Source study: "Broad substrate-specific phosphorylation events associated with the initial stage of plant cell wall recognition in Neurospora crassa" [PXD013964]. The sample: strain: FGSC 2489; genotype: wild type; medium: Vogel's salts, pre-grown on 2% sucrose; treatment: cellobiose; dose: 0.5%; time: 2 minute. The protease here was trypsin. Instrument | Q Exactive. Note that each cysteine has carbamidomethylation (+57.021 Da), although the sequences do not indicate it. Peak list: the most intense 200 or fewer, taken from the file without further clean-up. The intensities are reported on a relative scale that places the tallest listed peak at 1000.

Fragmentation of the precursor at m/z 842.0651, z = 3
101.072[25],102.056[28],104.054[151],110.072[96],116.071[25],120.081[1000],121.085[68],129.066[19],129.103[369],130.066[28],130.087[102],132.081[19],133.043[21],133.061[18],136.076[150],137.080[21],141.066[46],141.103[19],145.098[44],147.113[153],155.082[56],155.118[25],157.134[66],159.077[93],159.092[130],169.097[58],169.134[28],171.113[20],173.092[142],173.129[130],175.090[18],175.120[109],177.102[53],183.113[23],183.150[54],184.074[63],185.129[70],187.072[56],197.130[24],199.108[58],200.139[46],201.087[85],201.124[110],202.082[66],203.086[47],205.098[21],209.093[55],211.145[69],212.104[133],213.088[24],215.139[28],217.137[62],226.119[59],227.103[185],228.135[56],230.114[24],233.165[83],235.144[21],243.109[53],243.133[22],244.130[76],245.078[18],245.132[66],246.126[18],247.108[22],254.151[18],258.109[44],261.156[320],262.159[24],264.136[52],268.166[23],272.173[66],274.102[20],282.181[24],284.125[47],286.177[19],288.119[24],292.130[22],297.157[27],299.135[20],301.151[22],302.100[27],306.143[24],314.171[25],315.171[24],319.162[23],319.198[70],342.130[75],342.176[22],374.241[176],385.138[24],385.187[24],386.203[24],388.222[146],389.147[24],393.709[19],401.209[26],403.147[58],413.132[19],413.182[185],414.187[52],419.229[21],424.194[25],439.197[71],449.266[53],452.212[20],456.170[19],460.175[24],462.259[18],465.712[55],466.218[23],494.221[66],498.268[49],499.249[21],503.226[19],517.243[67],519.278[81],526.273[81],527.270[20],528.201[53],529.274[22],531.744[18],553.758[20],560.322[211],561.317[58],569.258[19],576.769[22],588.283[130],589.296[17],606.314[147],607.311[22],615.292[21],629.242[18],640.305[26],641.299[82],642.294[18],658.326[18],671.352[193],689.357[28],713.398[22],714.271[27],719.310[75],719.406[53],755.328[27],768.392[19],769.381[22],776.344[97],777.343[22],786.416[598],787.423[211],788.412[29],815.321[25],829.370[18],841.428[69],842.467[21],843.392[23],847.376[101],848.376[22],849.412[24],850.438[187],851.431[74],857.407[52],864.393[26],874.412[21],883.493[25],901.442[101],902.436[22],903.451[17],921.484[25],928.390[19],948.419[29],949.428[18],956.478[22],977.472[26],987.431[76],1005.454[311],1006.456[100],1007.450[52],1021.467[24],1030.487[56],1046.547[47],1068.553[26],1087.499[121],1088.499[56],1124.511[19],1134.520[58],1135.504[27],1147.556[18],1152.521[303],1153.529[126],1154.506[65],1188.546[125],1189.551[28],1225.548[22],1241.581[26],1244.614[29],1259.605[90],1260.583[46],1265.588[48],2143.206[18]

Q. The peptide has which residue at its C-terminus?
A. That is lysine (K).

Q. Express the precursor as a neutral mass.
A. From (m/z − 1.00728) × 3 we get 2523.173 Da.

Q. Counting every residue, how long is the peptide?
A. Its length is 24 residues.

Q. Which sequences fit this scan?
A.
* KADAMAMGATGFIATGEDPEWLNK, probability 99%

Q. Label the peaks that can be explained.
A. 147.113 y1+; 261.156 y2+; 374.241 y3+; 560.322 y4+; 689.357 y5+; 786.416 y6+; 393.709 y6++; 901.442 y7+; 1030.487 y8+; 1087.499 y9+; 1188.546 y10+; 1259.605 y11+; 903.451 y17++; 200.139 b2+; 386.203 b4+; 517.243 b5+; 588.283 b6+; 719.310 b7+; 776.344 b8+; 847.376 b9+; 424.194 b9++; 948.419 b10+; 1005.454 b11+; 503.226 b11++; 1152.521 b12+; 576.769 b12++; 1265.588 b13+; 129.103 y1-H2O+; 130.087 y1-NH3+; 244.130 y2-NH3+; 671.352 y5-H2O+; 768.392 y6-H2O+; 769.381 y6-NH3+; 1241.581 y11-H2O+; 1154.506 y22-NH3++; 183.113 b2-NH3+; 297.157 b3-H2O+; 829.370 b9-H2O+; 465.712 b10-H2O++; 987.431 b11-H2O+; 494.221 b11-H2O++; 1134.520 b12-H2O+; 1135.504 b12-NH3+; 101.072 internal GA-CO; 129.066 internal GA; 141.066 internal TG-H2O; 145.098 internal AT-CO; 155.082 internal AT-H2O; 157.134 internal IA-CO; 159.077 internal TG; 173.092 internal AT; 175.090 internal AM-CO; 177.102 internal GF-CO; 185.129 internal IA; 187.072 internal AD; 199.108 internal PE-CO; 203.086 internal AM; 205.098 internal GF; 209.093 internal PE-H2O; 212.104 internal GAT-H2O; 213.088 internal DP; 227.103 internal PE; 228.135 internal LN; 230.114 internal GAT; 245.078 internal ED; 258.109 internal ADA; 268.166 internal IAT-H2O; 286.177 internal IAT; 288.119 internal TGE; 302.100 internal GED; 306.143 internal TGF; 342.130 internal EDP; 389.147 internal ADAM; 403.147 internal TGED; 413.182 internal PEW; 419.229 internal TGFI; 640.305 internal PEWLN; 102.056 E immonium; 104.054 M immonium; 120.081 F immonium; 159.092 W immonium; 121.085 F immonium 13C; 262.159 y2+ 13C; 414.187 internal PEW 13C; 466.218 b10-H2O++ 13C; 777.343 b8+ 13C; 787.423 y6+ 13C; 848.376 b9+ 13C; 949.428 b10+ 13C; 1006.456 b11+ 13C; 1088.499 y9+ 13C; 1153.529 b12+ 13C; 1189.551 y10+ 13C

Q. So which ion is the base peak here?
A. m/z 120.081 is identified as F immonium, representing the immonium ion of phenylalanine.

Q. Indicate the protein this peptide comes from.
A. alcohol dehydrogenase (NADP(+)) (NCU08402, Q7SC51), residues 225 to 248.

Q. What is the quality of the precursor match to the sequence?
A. The calculated m/z comes out at 842.0664, for an error of -1.6 ppm.